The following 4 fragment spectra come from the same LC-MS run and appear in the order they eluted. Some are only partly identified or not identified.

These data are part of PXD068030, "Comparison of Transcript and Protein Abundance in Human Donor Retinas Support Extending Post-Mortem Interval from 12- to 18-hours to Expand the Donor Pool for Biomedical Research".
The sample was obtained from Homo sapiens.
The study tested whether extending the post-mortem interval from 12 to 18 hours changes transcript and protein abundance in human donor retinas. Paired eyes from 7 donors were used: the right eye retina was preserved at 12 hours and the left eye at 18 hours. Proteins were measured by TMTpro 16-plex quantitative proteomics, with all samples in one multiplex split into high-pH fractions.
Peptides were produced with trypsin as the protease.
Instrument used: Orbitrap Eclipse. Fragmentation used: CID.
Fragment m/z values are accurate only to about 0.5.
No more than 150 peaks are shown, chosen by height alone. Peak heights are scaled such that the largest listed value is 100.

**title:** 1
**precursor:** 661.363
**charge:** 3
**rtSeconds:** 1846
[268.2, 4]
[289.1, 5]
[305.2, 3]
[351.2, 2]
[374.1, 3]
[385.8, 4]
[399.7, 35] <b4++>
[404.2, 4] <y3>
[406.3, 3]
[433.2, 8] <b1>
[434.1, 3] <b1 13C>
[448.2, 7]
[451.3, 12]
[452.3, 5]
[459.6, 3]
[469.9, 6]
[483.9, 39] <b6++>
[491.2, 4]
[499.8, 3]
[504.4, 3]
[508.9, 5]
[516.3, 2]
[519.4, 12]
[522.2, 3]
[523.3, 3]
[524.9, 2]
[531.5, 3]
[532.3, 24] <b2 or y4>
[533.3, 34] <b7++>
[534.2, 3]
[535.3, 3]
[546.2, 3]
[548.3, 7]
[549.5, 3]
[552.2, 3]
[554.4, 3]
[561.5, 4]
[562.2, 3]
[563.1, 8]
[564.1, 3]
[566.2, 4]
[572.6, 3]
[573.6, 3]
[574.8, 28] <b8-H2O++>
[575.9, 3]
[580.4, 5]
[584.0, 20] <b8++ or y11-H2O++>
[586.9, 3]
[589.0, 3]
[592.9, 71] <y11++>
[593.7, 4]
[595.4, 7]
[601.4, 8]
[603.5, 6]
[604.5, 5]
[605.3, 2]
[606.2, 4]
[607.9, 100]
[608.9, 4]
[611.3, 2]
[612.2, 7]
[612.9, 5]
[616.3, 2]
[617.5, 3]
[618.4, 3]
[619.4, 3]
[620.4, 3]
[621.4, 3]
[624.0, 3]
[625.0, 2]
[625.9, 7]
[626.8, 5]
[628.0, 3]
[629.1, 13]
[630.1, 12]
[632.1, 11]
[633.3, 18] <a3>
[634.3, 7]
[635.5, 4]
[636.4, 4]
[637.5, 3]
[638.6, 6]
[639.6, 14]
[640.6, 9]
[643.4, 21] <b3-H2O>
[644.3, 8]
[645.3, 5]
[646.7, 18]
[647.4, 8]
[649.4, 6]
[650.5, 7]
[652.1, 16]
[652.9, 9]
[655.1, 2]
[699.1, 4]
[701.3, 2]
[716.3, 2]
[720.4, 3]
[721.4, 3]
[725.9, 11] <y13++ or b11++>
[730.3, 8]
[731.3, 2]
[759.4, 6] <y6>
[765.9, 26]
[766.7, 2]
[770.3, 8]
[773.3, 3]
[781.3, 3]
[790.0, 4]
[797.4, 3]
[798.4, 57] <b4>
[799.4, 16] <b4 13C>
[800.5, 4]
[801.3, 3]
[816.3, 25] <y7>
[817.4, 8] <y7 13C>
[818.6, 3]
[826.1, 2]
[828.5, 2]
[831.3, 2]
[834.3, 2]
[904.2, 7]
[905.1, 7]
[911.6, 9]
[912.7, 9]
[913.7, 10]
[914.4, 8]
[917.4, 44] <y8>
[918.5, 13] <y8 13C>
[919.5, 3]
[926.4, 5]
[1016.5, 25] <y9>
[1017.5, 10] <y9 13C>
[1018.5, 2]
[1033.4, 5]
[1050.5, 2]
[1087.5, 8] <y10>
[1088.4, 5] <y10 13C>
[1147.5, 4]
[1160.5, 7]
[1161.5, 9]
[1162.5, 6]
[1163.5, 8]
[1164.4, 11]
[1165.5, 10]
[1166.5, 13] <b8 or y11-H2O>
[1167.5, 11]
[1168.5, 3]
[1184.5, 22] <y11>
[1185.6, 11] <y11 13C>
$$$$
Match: (+304.21)-QVEHPAVTGNLQTQR [almost certain]
Theoretical neutral mass: 1981.0666 Da | Bonds covered: 8 of 14 | From protein: Cell adhesion molecule 1 (CADM1, Q9BY67) | Protein positions: 221-235 | Peptide ends: one end was not made by the enzyme

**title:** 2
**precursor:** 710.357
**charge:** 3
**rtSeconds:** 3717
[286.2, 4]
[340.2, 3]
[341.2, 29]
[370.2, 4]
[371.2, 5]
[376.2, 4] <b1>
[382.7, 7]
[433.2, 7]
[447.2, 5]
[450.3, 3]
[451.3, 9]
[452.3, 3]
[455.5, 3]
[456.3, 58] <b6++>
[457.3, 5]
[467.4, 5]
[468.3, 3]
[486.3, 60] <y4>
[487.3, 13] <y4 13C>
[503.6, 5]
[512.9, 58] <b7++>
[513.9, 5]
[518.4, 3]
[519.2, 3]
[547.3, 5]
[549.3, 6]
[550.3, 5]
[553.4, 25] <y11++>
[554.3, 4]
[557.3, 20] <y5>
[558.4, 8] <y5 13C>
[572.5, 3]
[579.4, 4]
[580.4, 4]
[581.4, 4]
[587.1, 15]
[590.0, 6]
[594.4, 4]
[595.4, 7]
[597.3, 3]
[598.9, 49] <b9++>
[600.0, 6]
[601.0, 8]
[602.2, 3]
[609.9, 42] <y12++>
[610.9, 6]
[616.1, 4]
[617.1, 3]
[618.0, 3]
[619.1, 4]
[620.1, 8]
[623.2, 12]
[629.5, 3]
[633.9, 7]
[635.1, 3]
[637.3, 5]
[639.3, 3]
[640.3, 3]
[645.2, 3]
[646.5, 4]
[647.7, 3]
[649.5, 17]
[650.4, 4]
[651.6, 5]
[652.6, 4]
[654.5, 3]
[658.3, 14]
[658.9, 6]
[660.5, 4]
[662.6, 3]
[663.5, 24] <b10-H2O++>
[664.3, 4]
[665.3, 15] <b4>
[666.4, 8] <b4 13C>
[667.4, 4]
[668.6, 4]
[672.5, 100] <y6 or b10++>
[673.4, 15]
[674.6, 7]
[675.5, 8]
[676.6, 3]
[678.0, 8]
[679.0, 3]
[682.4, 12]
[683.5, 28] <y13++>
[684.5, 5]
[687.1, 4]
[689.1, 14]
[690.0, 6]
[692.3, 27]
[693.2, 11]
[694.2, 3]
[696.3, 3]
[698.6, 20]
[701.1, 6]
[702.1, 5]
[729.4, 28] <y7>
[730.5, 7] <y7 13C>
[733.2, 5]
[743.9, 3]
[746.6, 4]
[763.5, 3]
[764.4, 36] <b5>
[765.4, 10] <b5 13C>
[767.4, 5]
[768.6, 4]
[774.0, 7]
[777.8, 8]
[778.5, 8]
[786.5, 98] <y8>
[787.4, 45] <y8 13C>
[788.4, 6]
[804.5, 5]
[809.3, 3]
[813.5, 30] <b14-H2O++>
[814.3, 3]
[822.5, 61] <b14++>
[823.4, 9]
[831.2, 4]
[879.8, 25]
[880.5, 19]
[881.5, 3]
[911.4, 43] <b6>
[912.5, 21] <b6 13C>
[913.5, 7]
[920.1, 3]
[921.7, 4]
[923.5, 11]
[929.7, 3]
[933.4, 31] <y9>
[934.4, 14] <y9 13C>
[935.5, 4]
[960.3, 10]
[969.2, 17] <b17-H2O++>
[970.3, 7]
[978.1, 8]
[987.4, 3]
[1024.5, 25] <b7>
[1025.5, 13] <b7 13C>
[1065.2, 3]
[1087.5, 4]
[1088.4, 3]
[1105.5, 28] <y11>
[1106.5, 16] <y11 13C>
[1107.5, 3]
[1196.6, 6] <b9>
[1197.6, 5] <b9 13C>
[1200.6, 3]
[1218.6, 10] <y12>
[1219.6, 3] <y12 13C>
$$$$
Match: (+304.21)-ASSDVM(+15.99)LN(+0.98)GFGGDAPTLR [highly likely]
Theoretical neutral mass: 2128.0431 Da | Bonds covered: 10 of 17 | From protein: Ankyrin-2 (ANK2, Q01484) | Protein positions: 1242-1259

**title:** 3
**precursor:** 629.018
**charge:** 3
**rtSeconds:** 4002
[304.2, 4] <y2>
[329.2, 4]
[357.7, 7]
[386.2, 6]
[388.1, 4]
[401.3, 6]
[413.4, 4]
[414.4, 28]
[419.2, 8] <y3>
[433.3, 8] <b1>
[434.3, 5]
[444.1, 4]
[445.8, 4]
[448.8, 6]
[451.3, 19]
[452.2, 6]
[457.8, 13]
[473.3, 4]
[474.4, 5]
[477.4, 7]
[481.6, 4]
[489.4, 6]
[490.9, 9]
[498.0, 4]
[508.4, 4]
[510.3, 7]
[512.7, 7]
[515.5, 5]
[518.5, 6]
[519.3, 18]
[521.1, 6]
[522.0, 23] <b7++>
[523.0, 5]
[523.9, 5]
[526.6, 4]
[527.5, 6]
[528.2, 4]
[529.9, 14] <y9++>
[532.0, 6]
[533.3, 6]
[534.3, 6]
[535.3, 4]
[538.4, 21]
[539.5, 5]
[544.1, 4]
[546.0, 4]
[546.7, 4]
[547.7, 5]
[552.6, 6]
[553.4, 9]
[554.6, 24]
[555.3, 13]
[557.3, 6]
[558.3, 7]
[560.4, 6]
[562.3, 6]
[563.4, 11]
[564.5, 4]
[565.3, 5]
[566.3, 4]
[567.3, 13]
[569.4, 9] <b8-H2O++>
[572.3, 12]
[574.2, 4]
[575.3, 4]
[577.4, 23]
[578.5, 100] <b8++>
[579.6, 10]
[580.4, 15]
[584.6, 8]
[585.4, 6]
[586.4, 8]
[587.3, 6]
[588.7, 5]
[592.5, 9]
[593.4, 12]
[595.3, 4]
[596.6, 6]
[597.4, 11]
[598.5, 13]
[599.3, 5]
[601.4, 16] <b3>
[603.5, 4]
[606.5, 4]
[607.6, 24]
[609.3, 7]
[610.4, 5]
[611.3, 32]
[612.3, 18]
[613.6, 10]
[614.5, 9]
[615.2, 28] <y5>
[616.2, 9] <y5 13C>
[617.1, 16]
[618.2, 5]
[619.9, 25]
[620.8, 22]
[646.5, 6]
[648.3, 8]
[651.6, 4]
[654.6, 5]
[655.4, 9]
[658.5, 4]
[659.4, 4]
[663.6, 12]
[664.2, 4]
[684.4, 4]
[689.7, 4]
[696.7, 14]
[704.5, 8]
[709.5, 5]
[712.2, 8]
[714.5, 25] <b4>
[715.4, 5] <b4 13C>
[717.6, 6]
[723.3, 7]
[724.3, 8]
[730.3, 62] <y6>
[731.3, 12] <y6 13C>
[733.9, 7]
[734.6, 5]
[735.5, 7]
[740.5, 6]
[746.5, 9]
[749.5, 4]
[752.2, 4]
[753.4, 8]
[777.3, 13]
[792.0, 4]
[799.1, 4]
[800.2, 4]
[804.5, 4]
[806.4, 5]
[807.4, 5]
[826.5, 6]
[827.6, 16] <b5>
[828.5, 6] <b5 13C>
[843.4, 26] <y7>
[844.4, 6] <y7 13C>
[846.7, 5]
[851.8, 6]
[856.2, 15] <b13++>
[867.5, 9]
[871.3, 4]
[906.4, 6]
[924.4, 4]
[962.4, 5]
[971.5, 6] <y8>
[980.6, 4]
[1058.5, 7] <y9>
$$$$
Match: (+304.21)-QPAIISQLDPVN(+0.98)ER [highly likely]
Theoretical neutral mass: 1884.0277 Da | Bonds covered: 11 of 13 | From protein: ATP-dependent RNA helicase A (DHX9, Q08211) | Protein positions: 1117-1130

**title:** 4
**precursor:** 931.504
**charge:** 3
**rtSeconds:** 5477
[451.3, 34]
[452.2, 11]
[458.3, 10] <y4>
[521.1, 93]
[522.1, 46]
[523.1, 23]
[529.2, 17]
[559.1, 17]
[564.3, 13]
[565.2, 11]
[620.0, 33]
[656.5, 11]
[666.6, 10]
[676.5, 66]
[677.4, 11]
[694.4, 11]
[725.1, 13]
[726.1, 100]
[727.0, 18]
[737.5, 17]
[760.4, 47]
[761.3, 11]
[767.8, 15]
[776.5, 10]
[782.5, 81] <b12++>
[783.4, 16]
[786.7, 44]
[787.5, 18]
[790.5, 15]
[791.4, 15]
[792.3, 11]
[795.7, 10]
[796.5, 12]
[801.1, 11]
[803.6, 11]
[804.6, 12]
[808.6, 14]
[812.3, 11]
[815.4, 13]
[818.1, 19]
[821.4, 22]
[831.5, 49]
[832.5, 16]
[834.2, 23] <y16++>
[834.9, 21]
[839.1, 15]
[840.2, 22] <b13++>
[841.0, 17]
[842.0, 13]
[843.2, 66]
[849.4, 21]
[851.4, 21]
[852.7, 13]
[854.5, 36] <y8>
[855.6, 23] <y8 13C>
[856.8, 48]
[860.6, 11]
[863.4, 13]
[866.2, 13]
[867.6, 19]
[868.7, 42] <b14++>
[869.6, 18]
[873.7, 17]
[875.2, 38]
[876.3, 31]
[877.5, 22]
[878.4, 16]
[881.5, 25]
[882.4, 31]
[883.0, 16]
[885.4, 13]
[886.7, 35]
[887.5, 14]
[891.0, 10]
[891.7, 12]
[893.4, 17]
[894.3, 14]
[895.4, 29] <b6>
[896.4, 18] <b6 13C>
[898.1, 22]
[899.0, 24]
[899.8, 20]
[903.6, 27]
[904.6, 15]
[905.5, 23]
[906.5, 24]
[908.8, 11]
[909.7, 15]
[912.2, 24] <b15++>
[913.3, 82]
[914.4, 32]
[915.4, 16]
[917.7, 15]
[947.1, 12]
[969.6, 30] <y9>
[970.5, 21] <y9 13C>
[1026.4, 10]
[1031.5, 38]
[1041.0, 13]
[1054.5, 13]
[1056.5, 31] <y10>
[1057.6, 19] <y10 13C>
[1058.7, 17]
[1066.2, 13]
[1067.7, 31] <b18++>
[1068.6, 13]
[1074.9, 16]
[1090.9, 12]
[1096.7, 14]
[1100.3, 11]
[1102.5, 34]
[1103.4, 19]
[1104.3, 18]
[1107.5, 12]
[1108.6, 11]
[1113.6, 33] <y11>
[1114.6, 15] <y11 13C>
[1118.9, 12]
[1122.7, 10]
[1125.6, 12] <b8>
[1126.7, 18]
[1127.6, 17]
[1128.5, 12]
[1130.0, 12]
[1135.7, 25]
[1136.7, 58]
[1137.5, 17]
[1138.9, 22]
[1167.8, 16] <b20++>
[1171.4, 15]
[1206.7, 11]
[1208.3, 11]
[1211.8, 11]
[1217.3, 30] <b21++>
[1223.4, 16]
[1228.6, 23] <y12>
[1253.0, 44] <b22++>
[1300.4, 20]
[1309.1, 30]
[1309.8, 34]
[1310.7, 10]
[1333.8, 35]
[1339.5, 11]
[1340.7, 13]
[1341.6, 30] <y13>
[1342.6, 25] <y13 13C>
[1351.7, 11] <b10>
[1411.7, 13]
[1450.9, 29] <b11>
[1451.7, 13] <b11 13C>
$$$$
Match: (+304.21)-TLSSSDTELLVLN(+0.98)GSDPVAEVAIR as its M+1 isotope [more likely than not]